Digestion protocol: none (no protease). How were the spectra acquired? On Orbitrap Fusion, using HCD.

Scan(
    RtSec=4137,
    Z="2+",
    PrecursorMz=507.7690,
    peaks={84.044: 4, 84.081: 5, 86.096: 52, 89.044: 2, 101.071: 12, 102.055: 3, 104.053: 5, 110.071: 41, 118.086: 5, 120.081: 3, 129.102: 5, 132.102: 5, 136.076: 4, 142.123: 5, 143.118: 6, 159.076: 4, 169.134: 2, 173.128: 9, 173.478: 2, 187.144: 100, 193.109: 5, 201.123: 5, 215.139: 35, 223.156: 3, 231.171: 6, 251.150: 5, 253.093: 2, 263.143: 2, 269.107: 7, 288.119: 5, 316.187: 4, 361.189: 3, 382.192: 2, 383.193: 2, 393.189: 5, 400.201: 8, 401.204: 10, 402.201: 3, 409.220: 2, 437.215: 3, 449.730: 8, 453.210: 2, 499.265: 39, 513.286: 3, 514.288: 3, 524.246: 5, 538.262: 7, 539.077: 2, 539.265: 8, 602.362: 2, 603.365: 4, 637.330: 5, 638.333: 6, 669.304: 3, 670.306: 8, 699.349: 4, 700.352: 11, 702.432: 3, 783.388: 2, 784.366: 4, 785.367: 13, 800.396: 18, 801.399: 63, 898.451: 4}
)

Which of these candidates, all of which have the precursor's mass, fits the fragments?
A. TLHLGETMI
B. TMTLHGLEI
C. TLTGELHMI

C

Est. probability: 99%
Annotated peaks:
84.044 imm(E-H2O)
86.096 imm(L/I)
102.055 imm(E)
104.053 imm(M)
110.071 imm(H)
132.102 y(1)+
159.076 int. TG
187.144 a(2)+
215.139 b(2)+
223.156 int. LH-CO
251.150 int. LH
263.143 y(2)+
269.107 int. HM
288.119 int. TGE
316.187 b(3)+
382.192 y(3)-H2O+
400.201 y(3)+
401.204 int. LTGE
437.215 int. GELH
513.286 y(4)+
699.349 y(6)+
800.396 y(7)+
Further peaks fit a co-eluting peptide: SLHDAIM[+15.9949]IV [z=2] - y(1)+ 118.086, b(2)+ 201.123, y(2)+ 231.171, b(4)+ 453.210, b(5)+ 524.246, b(6)+ 637.330, b(7)+ 784.366